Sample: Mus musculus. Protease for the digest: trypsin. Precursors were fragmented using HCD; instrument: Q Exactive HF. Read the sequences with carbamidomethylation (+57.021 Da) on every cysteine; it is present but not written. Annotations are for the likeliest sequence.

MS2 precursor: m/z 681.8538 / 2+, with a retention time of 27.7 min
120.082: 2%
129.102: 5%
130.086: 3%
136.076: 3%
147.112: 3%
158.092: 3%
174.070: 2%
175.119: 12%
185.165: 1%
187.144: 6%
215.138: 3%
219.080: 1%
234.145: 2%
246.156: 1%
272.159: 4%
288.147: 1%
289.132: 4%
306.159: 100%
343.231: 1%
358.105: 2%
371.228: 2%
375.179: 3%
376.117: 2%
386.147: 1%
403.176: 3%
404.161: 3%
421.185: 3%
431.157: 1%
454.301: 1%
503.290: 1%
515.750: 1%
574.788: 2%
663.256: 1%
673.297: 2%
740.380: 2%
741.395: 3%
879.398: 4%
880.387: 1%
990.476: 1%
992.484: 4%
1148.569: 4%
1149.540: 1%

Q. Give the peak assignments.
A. 158.09 [y_1-NH3] | 175.12 [y_1] | 187.14 [a_2] | 215.14 [b_2] | 246.16 [y_2] | 272.16 [b_3] | 343.23 [a_4] | 371.23 [b_4] | 404.16 [int. CDK] | 503.29 [y_4] | 574.79 [y_10++] | 879.40 [y_7] | 992.48 [y_8] | 1148.57 [y_10]

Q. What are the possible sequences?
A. TLGVITCDKEAR, probability 99%

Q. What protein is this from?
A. Armadillo repeat-containing protein 3 (Armc3, A2AU72), residues 214 to 225.

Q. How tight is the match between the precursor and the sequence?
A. Theory gives m/z 681.8559; the error is then -3.1 ppm.

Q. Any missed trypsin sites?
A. n = 1; after K9.